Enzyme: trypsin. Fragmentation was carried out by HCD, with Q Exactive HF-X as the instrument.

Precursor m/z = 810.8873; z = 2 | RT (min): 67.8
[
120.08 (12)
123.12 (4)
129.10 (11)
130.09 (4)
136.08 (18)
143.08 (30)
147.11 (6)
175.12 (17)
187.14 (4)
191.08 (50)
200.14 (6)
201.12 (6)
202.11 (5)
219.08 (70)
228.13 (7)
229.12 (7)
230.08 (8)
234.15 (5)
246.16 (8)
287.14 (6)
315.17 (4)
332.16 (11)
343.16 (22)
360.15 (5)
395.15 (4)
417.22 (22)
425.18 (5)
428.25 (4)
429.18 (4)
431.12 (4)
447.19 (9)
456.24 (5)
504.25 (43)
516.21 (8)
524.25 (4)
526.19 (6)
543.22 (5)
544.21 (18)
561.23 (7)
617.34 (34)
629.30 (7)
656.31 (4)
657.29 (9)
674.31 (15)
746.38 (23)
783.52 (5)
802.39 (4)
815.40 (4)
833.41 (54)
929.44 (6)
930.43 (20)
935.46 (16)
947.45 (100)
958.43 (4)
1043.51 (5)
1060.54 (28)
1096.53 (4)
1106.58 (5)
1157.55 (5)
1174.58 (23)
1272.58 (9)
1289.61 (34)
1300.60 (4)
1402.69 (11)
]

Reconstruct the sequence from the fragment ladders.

With m/z 810.8873 and charge 2+, the precursor has a neutral mass of 1619.760 Da.

y series | from C-terminus | start H2O + H+ (19.018):
y1 175.12: +156.10 = R
y2 246.16: +71.04 = A
y4 417.22: +171.06 = a gap consistent with G + N
y5 504.25: +87.03 = S
y6 617.34: +113.09 = L/I
y7 746.38: +129.04 = E
y8 833.41: +87.03 = S
y9 947.45: +114.04 = N
y10 1060.54: +113.09 = L/I
y11 1174.58: +114.04 = N
y12 1289.61: +115.03 = D
y13 1402.69: +113.08 = L/I
Gap between the last y ion and the whole peptide (MH+): 218.08 = a gap consistent with A + M(+15.99), or M + S

b series, read from the N-terminus, beginning at a proton (1.007):
b2 219.08: +218.07 = a gap consistent with A + M(+15.99), or M + S
b3 332.16: +113.08 = L/I
b4 447.19: +115.03 = D
b5 561.23: +114.04 = N
b6 674.31: +113.08 = L/I

Combined: [218.07]LDNLNSELS[171.06]AR. These steps give only the mass of each gap. Any L could be I.

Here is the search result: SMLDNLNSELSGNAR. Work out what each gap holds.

Gap 218.07 -> SM (218.073)
Gap 171.06 -> GN (171.064)
Calculated mass 1619.757 Da; observed 1619.760 Da.

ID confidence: high
Assigned peaks:
  175.12 y1
  191.08 a2
  200.14 int. NL-CO
  201.12 int. LS
  219.08 b2
  228.13 int. NL
  229.12 int. LD
  230.08 int. DN
  246.16 y2
  315.17 int. LNS
  332.16 b3
  343.16 int. LDN
  417.22 y4
  429.18 b4-H2O
  447.19 b4
  456.24 int. LDNL
  504.25 y5
  543.22 b5-H2O
  544.21 b5-NH3
  561.23 b5
  617.34 y6
  656.31 b6-H2O
  657.29 b6-NH3
  674.31 b6
  746.38 y7
  815.40 y8-H2O
  833.41 y8
  929.44 y9-H2O
  930.43 y9-NH3
  947.45 y9
  1043.51 y10-NH3
  1060.54 y10
  1157.55 y11-NH3
  1174.58 y11
  1272.58 y12-NH3
  1289.61 y12
  1402.69 y13